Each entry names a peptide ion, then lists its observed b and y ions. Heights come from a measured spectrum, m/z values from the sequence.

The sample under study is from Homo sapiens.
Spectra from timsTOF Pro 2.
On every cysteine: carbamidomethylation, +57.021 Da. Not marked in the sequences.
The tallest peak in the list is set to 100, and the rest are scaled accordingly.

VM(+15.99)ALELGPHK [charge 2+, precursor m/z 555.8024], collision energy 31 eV
(247.111,77) [b(2)], (318.148,41) [b(3)],
(438.246,49) [y(4)], (551.330,30) [y(5)],
(560.275,49) [b(5)], (680.373,59) [y(6)],
(730.380,78) [b(7)], (793.457,72) [y(7)],
(827.433,30) [b(8)], (864.494,100) [y(8)],
(1011.529,73) [y(9)]

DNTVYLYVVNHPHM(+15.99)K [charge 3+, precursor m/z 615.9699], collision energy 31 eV
(230.077,51) [b(2)], (331.125,65) [b(3)],
(430.193,63) [b(4)], (431.207,82) [y(3)],
(439.719,47) [y(7)²⁺], (489.253,89) [y(8)²⁺],
(528.260,40) [y(4)], (570.785,32) [y(9)²⁺],
(627.327,100) [y(10)²⁺], (708.858,80) [y(11)²⁺],
(758.392,67) [y(12)²⁺], (779.362,44) [y(6)],
(808.916,59) [y(13)²⁺], (850.398,60) [b(14)²⁺],
(878.430,39) [y(7)], (977.499,37) [y(8)],
(1140.562,44) [y(9)], (1253.646,32) [y(10)]

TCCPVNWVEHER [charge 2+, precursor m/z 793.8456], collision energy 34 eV
(304.162,83) [y(2)], (422.116,77) [b(3)],
(441.220,100) [y(3)], (519.169,65) [b(4)],
(570.263,42) [y(4)], (618.237,69) [b(5)],
(669.331,46) [y(5)], (855.411,92) [y(6)],
(969.454,85) [y(7)], (1068.522,57) [y(8)],
(1165.575,51) [y(9)], (1283.530,47) [b(10)],
(1325.606,46) [y(10)]

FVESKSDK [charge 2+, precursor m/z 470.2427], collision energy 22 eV
(247.144,19) [b(2)], (262.140,7) [y(2)],
(349.172,8) [y(3)], (376.187,11) [b(3)],
(463.219,10) [b(4)], (477.267,13) [y(4)],
(564.299,33) [y(5)], (591.314,6) [b(5)],
(678.346,6) [b(6)], (693.341,100) [y(6)],
(792.410,24) [y(7)], (793.373,9) [b(7)]

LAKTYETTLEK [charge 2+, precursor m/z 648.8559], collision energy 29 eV
(389.239,62) [y(3)], (414.271,94) [b(4)],
(490.287,87) [y(4)], (591.335,48) [y(5)],
(706.377,75) [b(6)], (720.377,81) [y(6)],
(883.441,39) [y(7)], (984.488,100) [y(8)],
(1112.583,39) [y(9)]

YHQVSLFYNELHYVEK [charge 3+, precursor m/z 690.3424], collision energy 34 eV
(375.224,81) [y(3)], (528.257,38) [b(4)],
(538.287,92) [y(4)], (597.793,100) [y(9)²⁺],
(615.289,91) [b(5)], (641.299,83) [b(10)²⁺],
(675.346,52) [y(5)], (728.373,39) [b(6)],
(766.370,67) [b(12)²⁺], (788.430,30) [y(6)],
(820.920,81) [y(13)²⁺], (875.441,18) [b(7)],
(884.949,41) [y(14)²⁺], (917.473,34) [y(7)],
(953.478,57) [y(15)²⁺], (1038.504,36) [b(8)],
(1152.547,43) [b(9)], (1194.579,27) [y(9)]